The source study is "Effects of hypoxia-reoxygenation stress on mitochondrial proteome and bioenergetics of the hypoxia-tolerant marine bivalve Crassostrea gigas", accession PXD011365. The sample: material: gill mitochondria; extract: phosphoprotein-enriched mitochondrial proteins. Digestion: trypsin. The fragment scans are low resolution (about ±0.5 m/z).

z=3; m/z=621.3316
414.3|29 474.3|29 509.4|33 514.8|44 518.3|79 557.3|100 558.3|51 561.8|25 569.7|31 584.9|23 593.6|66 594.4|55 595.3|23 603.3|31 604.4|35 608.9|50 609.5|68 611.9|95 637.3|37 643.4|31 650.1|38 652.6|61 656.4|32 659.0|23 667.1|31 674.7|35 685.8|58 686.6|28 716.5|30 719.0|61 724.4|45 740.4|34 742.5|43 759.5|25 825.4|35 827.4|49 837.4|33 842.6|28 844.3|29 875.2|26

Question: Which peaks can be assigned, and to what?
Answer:
| m/z | ion |
|---|---|
| 474.3 | y4 |
| 637.3 | y5 |
| 724.4 | y6 |
| 825.4 | y7 |
| 518.3 | y9++ |
| 561.8 | y10++ |
| 740.4 | b7 |
| 414.3 | b8++ |
| 569.7 | b11++ |
| 759.5 | b14++ |
| 844.3 | b16++ |
| 827.4 | b8 or y15++ |

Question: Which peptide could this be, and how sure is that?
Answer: HAIATVFSPLTSYEGIR
Certainty: secure
Next best: n/a

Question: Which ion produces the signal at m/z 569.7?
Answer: Identity of m/z 569.7: b11++ - the first 11 residues (HAIATVFSPLT), charge 2+.

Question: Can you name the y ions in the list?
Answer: y4, y5, y6, y7, y9 and y10.

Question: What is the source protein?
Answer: Sema domain-containing protein (A0A8W8HS29), residues 460 to 476; the same sequence is also encoded elsewhere (other genes: 3).

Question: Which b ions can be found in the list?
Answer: b7, b8, b11, b14 and b16.